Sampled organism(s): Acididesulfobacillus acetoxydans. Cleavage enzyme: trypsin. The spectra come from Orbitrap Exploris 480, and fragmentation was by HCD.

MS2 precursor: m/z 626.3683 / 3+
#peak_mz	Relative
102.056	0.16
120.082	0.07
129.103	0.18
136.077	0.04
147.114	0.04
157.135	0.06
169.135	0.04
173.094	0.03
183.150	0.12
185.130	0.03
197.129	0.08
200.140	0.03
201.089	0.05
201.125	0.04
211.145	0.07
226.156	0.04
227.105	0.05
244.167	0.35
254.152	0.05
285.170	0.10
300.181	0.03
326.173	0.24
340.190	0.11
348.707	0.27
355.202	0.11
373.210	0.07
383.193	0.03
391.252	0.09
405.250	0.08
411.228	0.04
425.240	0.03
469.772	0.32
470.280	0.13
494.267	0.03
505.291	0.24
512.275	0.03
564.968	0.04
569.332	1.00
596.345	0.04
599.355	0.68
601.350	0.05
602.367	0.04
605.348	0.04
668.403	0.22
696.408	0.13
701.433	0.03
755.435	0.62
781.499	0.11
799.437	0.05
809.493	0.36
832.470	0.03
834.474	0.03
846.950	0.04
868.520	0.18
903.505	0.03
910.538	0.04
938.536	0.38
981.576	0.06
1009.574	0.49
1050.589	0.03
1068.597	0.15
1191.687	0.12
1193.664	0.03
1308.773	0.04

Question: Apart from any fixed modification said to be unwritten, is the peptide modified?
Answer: No.

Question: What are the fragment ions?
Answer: {"y1 +K": 147.114, "y2 +P": 244.167, "y3 +E": 373.210, "y5 +PV": 569.332, "y5^2": 285.170, "y6 +V": 668.403, "y7 +S": 755.435, "y8 +L": 868.520, "y9^2 +A": 470.280, "y10 +E": 1068.597, "b5": 599.355, "b5^2": 300.181, "b6 +P": 696.408, "b6^2": 348.707, "b7 +I": 809.493, "b7^2": 405.250, "b8 +E": 938.536, "b8^2": 469.772, "b9 +A": 1009.574, "b9^2": 505.291, "b11^2 +LS": 605.348, "y1-H2O": 129.103, "y2-H2O": 226.156, "y3-H2O": 355.202, "y10-H2O": 1050.589, "b6-NH3^2": 340.190, "b11-H2O": 1191.687, "b11-H2O^2": 596.345, "a7": 781.499, "a8": 910.538, "a9": 981.576, "internal AL-CO": 157.135, "internal VP-CO": 169.135, "internal EA-CO": 173.094, "internal PI-CO": 183.150, "internal AL": 185.130, "internal VP": 197.129, "internal EA": 201.089, "internal LS": 201.125, "internal PI": 211.145, "internal EP": 227.105, "internal PVE": 326.173, "internal PIEA": 411.228, "internal VPVE": 425.240, "immonium E": 102.056}

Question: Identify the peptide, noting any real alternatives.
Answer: SRLLEPIEALSVPVEPK, firm

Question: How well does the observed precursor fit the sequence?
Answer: The theoretical m/z is 626.3629, which gives an error of +8.6 ppm.